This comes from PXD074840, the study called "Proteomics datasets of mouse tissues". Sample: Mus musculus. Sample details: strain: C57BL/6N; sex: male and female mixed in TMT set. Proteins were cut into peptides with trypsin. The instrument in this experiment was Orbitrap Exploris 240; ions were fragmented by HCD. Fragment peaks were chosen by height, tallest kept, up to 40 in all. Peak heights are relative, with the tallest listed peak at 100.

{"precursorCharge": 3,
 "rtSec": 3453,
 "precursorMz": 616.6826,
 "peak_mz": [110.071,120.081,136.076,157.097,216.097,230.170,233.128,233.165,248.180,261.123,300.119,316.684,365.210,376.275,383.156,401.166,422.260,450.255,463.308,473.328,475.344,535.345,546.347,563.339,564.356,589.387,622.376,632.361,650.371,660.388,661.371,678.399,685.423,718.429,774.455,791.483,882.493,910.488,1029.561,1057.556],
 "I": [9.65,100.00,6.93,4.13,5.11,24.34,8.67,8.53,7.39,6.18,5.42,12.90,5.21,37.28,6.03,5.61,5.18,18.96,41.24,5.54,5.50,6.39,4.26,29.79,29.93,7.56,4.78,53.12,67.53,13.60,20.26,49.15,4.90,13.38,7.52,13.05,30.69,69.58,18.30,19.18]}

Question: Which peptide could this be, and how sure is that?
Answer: {"[TMT6plex]-GYISPYFINTSK[TMT6plex]": 0.99}

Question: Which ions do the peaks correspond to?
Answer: y1+ at 376.275, y2+ at 463.308, y3+ at 564.356, y4+ at 678.399, y5+ at 791.483, b2+ at 450.255, b3+ at 563.339, b4+ at 650.371, b6+ at 910.488, b7+ at 1057.556, y3-H2O+ at 546.347, y4-H2O+ at 660.388, y4-NH3+ at 661.371, y5-NH3+ at 774.455, b4-H2O+ at 632.361, a2+ at 422.260, a3+ at 535.345, a4+ at 622.376, a6+ at 882.493, a7+ at 1029.561, internal-NT at 216.097, internal-PY-CO at 233.128, internal-PY at 261.123, F immonium at 120.081, Y immonium at 136.076, cleaved tag at 230.170